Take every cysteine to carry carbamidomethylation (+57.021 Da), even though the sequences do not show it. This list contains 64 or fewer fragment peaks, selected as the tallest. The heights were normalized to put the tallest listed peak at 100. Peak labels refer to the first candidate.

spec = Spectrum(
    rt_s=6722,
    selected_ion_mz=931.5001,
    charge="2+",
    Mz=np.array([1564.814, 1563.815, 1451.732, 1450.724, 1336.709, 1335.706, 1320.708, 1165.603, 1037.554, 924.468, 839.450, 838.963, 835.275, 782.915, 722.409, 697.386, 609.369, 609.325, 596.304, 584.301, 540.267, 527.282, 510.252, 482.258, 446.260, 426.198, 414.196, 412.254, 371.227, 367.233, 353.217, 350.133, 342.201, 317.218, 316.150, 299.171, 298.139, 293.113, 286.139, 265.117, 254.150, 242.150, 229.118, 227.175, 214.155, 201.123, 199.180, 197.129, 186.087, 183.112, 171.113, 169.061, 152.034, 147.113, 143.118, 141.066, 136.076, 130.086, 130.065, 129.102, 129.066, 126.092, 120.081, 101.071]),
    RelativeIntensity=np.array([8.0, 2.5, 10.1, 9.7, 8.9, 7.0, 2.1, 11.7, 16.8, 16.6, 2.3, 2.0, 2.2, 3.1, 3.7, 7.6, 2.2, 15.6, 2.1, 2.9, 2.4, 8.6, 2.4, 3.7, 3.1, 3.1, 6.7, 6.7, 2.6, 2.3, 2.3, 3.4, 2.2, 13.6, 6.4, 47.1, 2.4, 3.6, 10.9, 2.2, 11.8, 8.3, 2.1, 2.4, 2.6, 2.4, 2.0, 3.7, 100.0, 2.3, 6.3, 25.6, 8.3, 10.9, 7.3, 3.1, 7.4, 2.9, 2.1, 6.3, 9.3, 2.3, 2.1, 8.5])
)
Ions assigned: y1 = 147.113, y3 = 317.218, y4 = 446.260, y5 = 609.325, y6 = 722.409, y8 = 924.468, y9 = 1037.554, y10 = 1165.603, y12 = 1335.706, y13 = 1450.724, y14 = 1563.815, y15++ = 838.963, b2 = 186.087, b3 = 299.171, b4 = 412.254, b5 = 527.282, b6 = 584.301, b7 = 697.386, y1-H2O = 129.102, y1-NH3 = 130.086, b2-NH3 = 169.061, b5-NH3 = 510.252, GL-CO internal = 143.118, GL internal = 171.113, LS-H2O internal = 183.112, IL-CO internal = 199.180, LS internal = 201.123, QI-CO internal = 214.155, IL internal = 227.175, LD internal = 229.118, QI internal = 242.150, YE-CO internal = 265.117, LDG internal = 286.139, YE internal = 293.113, LSD-H2O internal = 298.139, LSD internal = 316.150, ILD internal = 342.201, YEG internal = 350.133, DGLQ internal = 414.196, imm. Q = 101.071, imm. Y = 136.076, y12 13C = 1336.709, y13 13C = 1451.732
Possible identities:
* GQILDGLQLSDIYEGLK, probability 99%
Modifications: none
Molecular formula: C83H136N20O28
Theoretical neutral mass: 1860.9833 Da
Intensity explained: 84%
Bond coverage: 13 of 16
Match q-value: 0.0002
Protein: Pyridoxal kinase (Bma-pdxk-1, A0A4E9FG83)
Location: 70-86
Stretches of unproven order: G1-Q2, S10-D11, G15-L16

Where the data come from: The biological source of the sample is Brugia malayi. The study maps N-linked glycosylation sites across the proteome of the filarial parasite Brugia malayi at three host stages: adult female worms, adult male worms and microfilariae. Tryptic peptides were deglycosylated with PNGase F in 18O water, either without enrichment (total) or after Fbs1-GYR enrichment of N-glycopeptides. Each stage sample was a pooled lysate analysed in technical triplicate. Conditions of this sample: material: whole worms; time: adult female; treatment: PNGase F deglycosylation in 18O water; extract: total tryptic peptides (no enrichment). Digested with trypsin. The peptide ions were fragmented by HCD; the mass spectrometer was Q Exactive.